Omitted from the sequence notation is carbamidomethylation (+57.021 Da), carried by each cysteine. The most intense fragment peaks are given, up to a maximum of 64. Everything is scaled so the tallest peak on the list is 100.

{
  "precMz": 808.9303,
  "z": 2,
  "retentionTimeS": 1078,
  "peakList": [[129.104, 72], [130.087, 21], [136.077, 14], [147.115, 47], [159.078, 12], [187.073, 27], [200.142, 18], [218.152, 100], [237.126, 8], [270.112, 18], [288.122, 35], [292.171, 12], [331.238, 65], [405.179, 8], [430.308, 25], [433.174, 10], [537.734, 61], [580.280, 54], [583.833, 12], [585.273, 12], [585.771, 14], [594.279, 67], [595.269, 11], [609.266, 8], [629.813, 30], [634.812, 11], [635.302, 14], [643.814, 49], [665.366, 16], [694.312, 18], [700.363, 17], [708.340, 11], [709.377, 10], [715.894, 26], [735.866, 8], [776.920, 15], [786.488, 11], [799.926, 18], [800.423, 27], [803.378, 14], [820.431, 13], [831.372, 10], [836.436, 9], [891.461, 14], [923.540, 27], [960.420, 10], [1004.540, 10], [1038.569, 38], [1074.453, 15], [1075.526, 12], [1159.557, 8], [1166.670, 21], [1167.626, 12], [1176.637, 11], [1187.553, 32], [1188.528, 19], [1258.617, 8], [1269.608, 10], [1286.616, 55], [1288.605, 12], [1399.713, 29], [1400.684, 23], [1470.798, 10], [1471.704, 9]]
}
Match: GETYKDHENIVIAK
Confidence in the match: confident, 99%
Could also be: none found
Precursor error: +15.7 ppm; Backbone bonds with an ion: 12 of 13; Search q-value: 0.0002; Order not fixed by the main ion series: G1-E2
Peak identities: 147.115 (y1); 218.152 (y2); 331.238 (y3); 430.308 (y4); 786.488 (y7); 923.540 (y8); 1038.569 (y9); 1166.670 (y10); 583.833 (y10(2+)); 665.366 (y11(2+)); 715.894 (y12(2+)); 187.073 (b2); 288.122 (b3); 694.312 (b6); 831.372 (b7); 960.420 (b8); 1074.453 (b9); 537.734 (b9(2+)); 1187.553 (b10); 594.279 (b10(2+)); 1286.616 (b11); 643.814 (b11(2+)); 1399.713 (b12); 735.866 (b13(2+)); 129.104 (y1-H2O); 130.087 (y1-NH3); 200.142 (y2-H2O); 270.112 (b3-H2O); 433.174 (b4-H2O); 585.273 (b10-H2O(2+)); 634.812 (b11-H2O(2+)); 635.302 (b11-NH3(2+)); 159.078 (a2); 803.378 (a7); 1159.557 (a10); 1258.617 (a11); 799.926 (precursor-H2O(2+)); 292.171 (internal YK); 136.077 (imm Y); 585.771 (b10-H2O(2+) M+1); 800.423 (precursor-H2O(2+) M+1)

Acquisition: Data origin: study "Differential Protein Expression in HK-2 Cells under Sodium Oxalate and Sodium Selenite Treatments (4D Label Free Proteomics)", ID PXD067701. Sample species: Homo sapiens. Sample details: strain: HK-2; material: cells. Proteins were proteolysed with trypsin. Instrument used: Q Exactive. Fragmentation used: HCD.